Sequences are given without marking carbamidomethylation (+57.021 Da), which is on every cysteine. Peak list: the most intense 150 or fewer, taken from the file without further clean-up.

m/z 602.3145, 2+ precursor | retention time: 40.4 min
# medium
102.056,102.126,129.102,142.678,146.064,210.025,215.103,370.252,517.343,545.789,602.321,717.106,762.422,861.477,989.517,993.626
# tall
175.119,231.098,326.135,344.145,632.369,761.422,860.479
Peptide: [Acetyl]-ATEVEDTIKR
Reliability: firm
Modifications: acetylation on the N-terminus
Molecular formula: C50H86N14O20
Calculated monoisotopic mass: 1202.6143 Da
Share of listed intensity explained: 77%
Backbone bonds with an ion: 7 of 9
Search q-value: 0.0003
Residues whose order the peaks leave open: T7-K9
Fragment matches:
ion	m/z
y(1)+	175.119
y(4)+	517.343
y(5)+	632.369
y(6)+	761.422
y(7)+	860.479
y(8)+	989.517
y(9)++	545.789
b(2)+	215.103
b(3)+	344.145
b(3)-H2O+	326.135
internal TE	231.098
imm(E)	102.056
y(6)+ iso1	762.422
y(7)+ iso1	861.477

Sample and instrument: The proteins were cleaved with trypsin. Run on Q Exactive, fragmented with HCD.